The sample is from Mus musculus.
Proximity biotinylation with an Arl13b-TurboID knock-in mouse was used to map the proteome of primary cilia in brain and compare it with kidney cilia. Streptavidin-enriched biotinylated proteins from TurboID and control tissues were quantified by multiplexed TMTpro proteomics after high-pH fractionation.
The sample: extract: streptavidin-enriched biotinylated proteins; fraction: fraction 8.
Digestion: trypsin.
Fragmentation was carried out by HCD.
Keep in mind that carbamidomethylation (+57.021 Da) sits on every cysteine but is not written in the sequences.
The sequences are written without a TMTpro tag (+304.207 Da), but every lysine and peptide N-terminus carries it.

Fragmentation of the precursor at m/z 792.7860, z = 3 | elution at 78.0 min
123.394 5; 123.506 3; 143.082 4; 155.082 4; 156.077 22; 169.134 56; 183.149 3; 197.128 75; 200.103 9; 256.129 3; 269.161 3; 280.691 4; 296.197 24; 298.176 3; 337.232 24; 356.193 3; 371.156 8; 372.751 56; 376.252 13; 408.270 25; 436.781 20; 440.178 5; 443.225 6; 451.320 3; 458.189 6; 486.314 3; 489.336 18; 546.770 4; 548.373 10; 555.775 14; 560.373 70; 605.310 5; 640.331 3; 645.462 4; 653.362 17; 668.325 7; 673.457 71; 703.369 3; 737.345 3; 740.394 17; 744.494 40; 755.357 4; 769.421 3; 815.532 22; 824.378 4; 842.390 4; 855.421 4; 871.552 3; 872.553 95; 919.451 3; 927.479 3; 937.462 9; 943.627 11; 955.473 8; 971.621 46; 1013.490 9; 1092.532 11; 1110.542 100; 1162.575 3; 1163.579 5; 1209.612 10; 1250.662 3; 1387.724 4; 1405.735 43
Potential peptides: {"AIAIAAGVPVVPGTDSPISSLH": "firm"}
PTMs: only the fixed ones
Chemical formula: C101[13C]7H179N25[15N]2O32
Mass error: -1.0 ppm
Matched intensity: 79%
Bond coverage: 18 of 21
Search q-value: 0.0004
Measured neutral mass: 2375.336 Da
Peptide ends: one end was not made by the enzyme
Order not fixed by the main ion series: P9-V10, G13-T14, P17-I18
Assignments:
| m/z | ion |
|---|---|
| 143.082 | AA internal |
| 155.082 | PG internal |
| 156.077 | y1 |
| 169.134 | VP-CO internal |
| 197.128 | VP internal |
| 200.103 | AAG internal |
| 256.129 | PGT internal |
| 269.161 | y2 |
| 296.197 | VPV internal |
| 298.176 | SPI internal |
| 356.193 | y3 |
| 371.156 | PGTD internal |
| 376.252 | b1 |
| 443.225 | y4 |
| 458.189 | PGTDS internal |
| 489.336 | b2 |
| 546.770 | y11-H2O^2+ |
| 555.775 | y11^2+ |
| 560.373 | b3 |
| 605.310 | y12^2+ |
| 645.462 | a4 |
| 653.362 | y6 |
| 673.457 | b4 |
| 703.369 | y14^2+ |
| 740.394 | y7 |
| 744.494 | b5 |
| 815.532 | b6 |
| 855.421 | y8 |
| 872.553 | b7 |
| 943.627 | a8 |
| 971.621 | b8 |
| 1013.490 | y10 |
| 1092.532 | y11-H2O |
| 1110.542 | y11 |
| 1209.612 | y12 |
| 1387.724 | y14-H2O |
| 1405.735 | y14 |